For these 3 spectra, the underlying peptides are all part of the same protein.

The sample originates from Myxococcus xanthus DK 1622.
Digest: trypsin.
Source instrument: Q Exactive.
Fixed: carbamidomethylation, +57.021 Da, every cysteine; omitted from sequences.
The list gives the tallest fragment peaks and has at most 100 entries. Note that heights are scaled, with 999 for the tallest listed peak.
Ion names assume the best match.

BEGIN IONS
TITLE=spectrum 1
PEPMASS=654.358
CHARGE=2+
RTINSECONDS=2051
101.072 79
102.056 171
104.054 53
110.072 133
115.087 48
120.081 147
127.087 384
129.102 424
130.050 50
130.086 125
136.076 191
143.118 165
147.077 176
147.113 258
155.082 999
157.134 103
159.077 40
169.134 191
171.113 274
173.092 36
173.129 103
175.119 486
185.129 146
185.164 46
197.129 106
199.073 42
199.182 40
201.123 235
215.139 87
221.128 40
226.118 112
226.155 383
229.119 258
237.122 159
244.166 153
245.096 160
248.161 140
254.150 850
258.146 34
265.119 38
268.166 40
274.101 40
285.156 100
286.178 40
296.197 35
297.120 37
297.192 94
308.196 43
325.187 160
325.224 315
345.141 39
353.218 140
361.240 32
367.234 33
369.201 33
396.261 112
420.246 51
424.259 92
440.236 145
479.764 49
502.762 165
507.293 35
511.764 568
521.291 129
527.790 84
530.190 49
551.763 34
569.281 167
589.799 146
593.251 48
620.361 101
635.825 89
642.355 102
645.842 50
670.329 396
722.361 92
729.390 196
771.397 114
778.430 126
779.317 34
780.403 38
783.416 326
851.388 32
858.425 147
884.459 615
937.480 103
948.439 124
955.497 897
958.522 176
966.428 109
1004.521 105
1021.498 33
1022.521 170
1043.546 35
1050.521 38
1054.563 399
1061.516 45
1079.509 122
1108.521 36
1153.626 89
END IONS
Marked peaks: [(175.119, "y1"), (369.201, "y3"), (440.236, "y4"), (569.281, "y5"), (670.329, "y6"), (783.416, "y7"), (884.459, "y8"), (955.497, "y9"), (1054.563, "y10"), (527.790, "y10 2+"), (1153.626, "y11"), (155.082, "b2"), (254.150, "b3"), (353.218, "b4"), (424.259, "b5"), (937.480, "y9-H2O"), (507.293, "b6-H2O"), (127.087, "a2"), (226.155, "a3"), (325.224, "a4"), (396.261, "a5"), (645.842, "parent-NH3 2+"), (143.118, "int. VA-CO"), (169.134, "int. PV-CO"), (171.113, "int. VA"), (173.092, "int. AT"), (197.129, "int. PV"), (215.139, "int. TL"), (268.166, "int. ATL-H2O"), (286.178, "int. ATL"), (296.197, "int. PVV"), (367.234, "int. PVVA"), (102.056, "imm E"), (110.072, "imm H")]
Candidates, best first:
1. GPVVATLTEAGHR [high]

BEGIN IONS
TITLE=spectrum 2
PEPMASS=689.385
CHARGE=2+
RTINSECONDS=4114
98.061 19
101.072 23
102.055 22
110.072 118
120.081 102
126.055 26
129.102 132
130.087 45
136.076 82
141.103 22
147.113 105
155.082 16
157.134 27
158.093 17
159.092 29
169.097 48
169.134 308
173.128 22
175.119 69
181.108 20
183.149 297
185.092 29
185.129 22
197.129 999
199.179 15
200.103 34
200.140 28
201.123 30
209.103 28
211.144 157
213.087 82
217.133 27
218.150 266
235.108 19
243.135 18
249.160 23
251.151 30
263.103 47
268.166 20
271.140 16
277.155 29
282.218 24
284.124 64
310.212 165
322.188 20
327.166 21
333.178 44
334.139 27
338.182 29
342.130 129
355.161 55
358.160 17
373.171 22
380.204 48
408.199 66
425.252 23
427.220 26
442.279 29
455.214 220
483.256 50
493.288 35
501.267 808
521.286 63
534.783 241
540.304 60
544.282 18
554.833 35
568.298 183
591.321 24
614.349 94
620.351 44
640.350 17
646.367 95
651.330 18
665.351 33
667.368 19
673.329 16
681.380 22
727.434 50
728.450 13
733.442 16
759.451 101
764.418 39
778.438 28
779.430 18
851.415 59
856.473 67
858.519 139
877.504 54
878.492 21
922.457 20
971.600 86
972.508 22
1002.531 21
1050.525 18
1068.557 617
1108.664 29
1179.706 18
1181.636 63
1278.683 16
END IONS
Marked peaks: [(147.113, "y1"), (218.150, "y2"), (333.178, "y3"), (501.267, "y5"), (614.349, "y6"), (727.434, "y7"), (856.473, "y8"), (1068.557, "y10"), (534.783, "y10 2+"), (1181.636, "y11"), (591.321, "y11 2+"), (1278.683, "y12"), (197.129, "b2"), (310.212, "b3"), (651.330, "b6"), (764.418, "b7"), (877.504, "b8"), (129.102, "y1-H2O"), (130.087, "y1-NH3"), (200.140, "y2-H2O"), (201.123, "y2-NH3"), (483.256, "y5-H2O"), (169.134, "a2"), (282.218, "a3"), (141.103, "int. PA-CO"), (169.097, "int. PA"), (183.149, "int. PI-CO"), (185.092, "int. PD-CO"), (211.144, "int. PI"), (213.087, "int. PD"), (243.135, "int. EL"), (284.124, "int. PAD"), (342.130, "int. PDE"), (355.161, "int. PADA"), (358.160, "int. DEL"), (455.214, "int. IPDE"), (568.298, "int. PDELI"), (665.351, "int. PIPDEL"), (102.055, "imm E")]
Candidates, best first:
1. VPIPDELIPADAK [high]

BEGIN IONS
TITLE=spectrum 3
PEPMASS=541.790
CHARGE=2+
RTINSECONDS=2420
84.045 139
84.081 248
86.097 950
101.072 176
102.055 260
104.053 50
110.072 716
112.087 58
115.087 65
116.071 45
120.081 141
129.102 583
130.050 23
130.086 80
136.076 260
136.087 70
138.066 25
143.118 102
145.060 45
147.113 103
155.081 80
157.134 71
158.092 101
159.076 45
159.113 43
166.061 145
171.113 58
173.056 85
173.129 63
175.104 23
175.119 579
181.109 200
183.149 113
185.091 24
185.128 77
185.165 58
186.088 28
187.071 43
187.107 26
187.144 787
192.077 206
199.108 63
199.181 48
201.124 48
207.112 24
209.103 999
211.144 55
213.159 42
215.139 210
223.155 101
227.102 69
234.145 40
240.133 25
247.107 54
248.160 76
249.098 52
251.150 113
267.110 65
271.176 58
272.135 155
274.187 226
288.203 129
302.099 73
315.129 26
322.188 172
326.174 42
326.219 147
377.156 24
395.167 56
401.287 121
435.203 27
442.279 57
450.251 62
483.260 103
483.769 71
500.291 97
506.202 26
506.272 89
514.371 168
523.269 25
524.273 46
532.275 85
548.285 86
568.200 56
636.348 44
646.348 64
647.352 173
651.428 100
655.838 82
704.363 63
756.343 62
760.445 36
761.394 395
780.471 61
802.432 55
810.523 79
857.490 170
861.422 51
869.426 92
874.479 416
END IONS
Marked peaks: [(175.119, "y1"), (274.187, "y2"), (647.352, "y5"), (761.394, "y6"), (874.479, "y7"), (506.272, "y8 2+"), (209.103, "b2"), (322.188, "b3"), (158.092, "y1-NH3"), (483.260, "y4-NH3"), (181.109, "a2"), (199.108, "int. PE-CO"), (223.155, "int. HI-CO"), (227.102, "int. PE"), (251.150, "int. HI"), (84.045, "imm E-H2O"), (86.097, "imm L/I"), (102.055, "imm E"), (110.072, "imm H"), (112.087, "imm R-NH3"), (120.081, "imm F")]
Candidates, best first:
1. AHINFPEVR [high]

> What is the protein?
GTP cyclohydrolase II (MXAN_0122, Q1DG18).

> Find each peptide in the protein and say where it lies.
GPVVATLTEAGHR (73-85), AHINFPEVR (170-178), VPIPDELIPADAK (409-421).

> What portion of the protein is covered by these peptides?
They cover 35 of 454 residues (8%).